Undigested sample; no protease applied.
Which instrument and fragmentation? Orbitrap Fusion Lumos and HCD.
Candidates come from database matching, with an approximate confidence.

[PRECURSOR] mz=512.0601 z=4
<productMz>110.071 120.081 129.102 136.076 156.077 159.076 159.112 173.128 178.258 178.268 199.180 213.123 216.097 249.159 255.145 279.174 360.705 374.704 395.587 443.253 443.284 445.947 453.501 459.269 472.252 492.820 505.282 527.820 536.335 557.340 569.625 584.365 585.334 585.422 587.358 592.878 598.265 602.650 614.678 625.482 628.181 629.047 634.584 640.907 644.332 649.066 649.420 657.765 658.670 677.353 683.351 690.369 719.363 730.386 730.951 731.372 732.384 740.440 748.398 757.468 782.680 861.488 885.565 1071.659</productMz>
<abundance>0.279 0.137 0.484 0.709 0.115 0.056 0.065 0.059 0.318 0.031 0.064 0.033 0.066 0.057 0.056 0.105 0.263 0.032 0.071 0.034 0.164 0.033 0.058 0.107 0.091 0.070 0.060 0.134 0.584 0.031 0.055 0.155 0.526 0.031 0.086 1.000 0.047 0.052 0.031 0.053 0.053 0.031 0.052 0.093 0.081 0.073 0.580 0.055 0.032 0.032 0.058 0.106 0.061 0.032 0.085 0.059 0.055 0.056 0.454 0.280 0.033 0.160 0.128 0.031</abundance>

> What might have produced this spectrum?
TGAKNLYIISVKGIKGRLN
Posterior probability: 0.99

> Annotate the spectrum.
136.08: Y immonium
159.08: b(2)
374.70: b(7)++
395.59: y(11)+++
443.28: y(8)++
459.27: y(4)
472.25: b(5)
492.82: y(9)++
527.82: y(10)-NH3++
536.34: y(10)++
557.34: a(6)
584.37: y(11)-NH3++
585.33: b(6)
587.36: y(5)
592.88: y(11)++
640.91: y(12)-NH3++
649.42: y(12)++
730.39: b(7)-H2O
730.95: y(13)++
731.37: b(7)-NH3
740.44: y(7)-NH3
748.40: b(7)
757.47: y(7)
861.49: b(8)
885.57: y(8)
1071.66: y(10)

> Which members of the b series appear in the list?
b2, b5, b6, b7 and b8.

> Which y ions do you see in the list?
y4, y5, y7, y8, y9, y10, y11, y12 and y13.

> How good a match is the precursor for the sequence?
Calc. m/z 512.0612, error -2.1 ppm.